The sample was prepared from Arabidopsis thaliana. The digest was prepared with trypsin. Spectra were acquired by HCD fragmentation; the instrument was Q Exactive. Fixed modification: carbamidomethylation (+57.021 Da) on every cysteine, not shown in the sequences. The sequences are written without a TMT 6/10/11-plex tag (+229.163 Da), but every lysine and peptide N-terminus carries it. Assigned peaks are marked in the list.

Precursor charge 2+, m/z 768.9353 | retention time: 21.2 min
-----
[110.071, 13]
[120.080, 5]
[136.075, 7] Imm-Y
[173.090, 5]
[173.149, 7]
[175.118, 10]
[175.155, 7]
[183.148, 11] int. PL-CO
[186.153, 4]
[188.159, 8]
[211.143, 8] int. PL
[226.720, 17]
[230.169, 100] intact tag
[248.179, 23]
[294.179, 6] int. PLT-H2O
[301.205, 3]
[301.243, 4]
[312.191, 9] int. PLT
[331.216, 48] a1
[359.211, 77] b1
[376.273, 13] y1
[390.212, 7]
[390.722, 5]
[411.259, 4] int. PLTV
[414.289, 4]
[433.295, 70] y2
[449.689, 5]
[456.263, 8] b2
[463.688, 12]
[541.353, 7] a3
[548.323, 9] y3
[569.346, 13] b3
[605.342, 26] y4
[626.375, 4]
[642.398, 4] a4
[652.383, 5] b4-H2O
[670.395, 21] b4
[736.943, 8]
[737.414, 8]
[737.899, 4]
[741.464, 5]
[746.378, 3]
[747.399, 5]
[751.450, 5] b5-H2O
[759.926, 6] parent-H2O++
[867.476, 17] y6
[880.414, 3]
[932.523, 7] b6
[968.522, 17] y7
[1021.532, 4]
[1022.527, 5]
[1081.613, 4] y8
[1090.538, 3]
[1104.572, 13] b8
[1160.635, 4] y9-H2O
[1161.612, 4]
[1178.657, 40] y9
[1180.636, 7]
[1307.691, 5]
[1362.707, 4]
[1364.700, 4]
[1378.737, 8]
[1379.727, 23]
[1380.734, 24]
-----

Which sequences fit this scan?
* EPLTVYGDGK, confident

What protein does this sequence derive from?
UDP-glucuronic acid decarboxylase 2 (UXS2, Q9LZI2), residues 315 to 324; it is shared, with other genes numbering 6.